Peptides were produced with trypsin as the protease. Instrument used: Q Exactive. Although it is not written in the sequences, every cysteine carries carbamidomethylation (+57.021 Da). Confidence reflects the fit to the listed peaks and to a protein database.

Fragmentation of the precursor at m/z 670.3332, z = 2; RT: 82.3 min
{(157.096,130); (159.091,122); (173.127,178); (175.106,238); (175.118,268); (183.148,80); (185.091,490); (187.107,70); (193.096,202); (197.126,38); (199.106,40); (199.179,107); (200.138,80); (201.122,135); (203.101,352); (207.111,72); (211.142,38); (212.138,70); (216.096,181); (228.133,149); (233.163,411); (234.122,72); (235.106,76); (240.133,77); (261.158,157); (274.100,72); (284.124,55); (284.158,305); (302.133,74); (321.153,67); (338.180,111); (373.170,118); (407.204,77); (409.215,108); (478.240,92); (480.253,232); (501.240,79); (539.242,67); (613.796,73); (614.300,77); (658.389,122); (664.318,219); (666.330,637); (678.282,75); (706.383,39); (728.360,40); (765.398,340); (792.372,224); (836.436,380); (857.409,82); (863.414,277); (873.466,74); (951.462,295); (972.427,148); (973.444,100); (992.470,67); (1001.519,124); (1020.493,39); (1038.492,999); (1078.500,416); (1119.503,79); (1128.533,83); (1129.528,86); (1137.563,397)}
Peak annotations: y1 at 175.12, y2 at 338.18, y3 at 409.22, y4 at 480.25, y5 at 666.33, y6 at 765.40, y7 at 836.44, y8 at 951.46, y9 at 1038.49, y10 at 1137.56, b2 at 203.10, y2-NH3 at 321.15, b2-H2O at 185.09, b3-H2O at 284.16, a2 at 175.11, internal TV-CO at 173.13, internal VS at 187.11, internal TV at 201.12, internal AY-CO at 207.11, internal AY at 235.11, internal SDA at 274.10, internal VSD-H2O at 284.12, internal VSD at 302.13, internal VSDA at 373.17, imm(W) at 159.09
Sequence: TTVSDAVWAAYR
Match probability: 0.99
Alternative assignments: nothing close
Modified residues: none
Molecular formula: C60H90N16O19
Theoretical neutral mass: 1338.6568 Da
Explained intensity: 57%
Bond coverage: 10 of 11
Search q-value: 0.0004